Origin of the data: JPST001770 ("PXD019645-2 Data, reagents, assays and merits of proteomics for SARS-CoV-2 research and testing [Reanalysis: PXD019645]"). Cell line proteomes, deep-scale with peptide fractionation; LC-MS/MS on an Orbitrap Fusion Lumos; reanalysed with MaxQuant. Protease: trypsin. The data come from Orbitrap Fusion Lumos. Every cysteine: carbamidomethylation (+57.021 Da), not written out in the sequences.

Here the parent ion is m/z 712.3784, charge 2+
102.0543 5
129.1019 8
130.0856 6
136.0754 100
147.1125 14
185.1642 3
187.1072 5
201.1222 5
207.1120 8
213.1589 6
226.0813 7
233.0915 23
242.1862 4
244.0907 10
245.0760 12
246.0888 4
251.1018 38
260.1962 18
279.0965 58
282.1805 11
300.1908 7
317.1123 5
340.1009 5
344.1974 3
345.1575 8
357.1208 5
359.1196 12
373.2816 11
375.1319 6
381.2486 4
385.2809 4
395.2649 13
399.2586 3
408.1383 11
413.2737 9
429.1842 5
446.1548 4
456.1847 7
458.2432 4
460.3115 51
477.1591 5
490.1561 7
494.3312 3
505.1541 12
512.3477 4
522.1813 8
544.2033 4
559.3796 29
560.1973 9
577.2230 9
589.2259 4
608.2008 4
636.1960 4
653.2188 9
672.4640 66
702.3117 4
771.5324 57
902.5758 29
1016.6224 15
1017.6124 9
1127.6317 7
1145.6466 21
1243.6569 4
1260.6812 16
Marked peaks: 102.0543 [imm. E] | 129.1019 [y1-H2O+] | 130.0856 [y1-NH3+] | 136.0754 [imm. Y] | 147.1125 [y1+] | 185.1642 [internal VL-CO] | 187.1072 [internal VS] | 201.1222 [internal SL] | 213.1589 [internal VL] | 226.0813 [internal EN-H2O] | 242.1862 [y2-H2O+] | 244.0907 [internal EN] | 245.0760 [internal DE] | 246.0888 [internal NM] | 251.1018 [a2+] | 260.1962 [y2+] | 279.0965 [b2+] | 282.1805 [internal LVS-H2O] | 300.1908 [internal LVS] | 344.1974 [internal MVL] | 345.1575 [internal NMV] | 357.1208 [internal ENM-H2O] | 359.1196 [internal DEN] | 373.2816 [y3+] | 375.1319 [internal ENM] | 399.2586 [internal VLVS] | 408.1383 [b3+] | 413.2737 [internal LVSL] | 458.2432 [internal NMVL] | 460.3115 [y4+] | 490.1561 [internal DENM] | 505.1541 [b4-NH3+] | 522.1813 [b4+] | 559.3796 [y5+] | 636.1960 [b5-NH3+] | 653.2188 [b5+] | 672.4640 [y6+] | 771.5324 [y7+] | 902.5758 [y8+] | 1016.6224 [y9+] | 1145.6466 [y10+] | 1243.6569 [y11-NH3+] | 1260.6812 [y11+]
Possible identities:
  YDENMVLVSLLK - high, 99%
Molecular formula: C64H106N14O20S | Monoisotopic mass: 1422.7429 Da | Error: -0.4 ppm | Matched intensity: 84% | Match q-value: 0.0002 | Precursor neutral mass: 1422.742 Da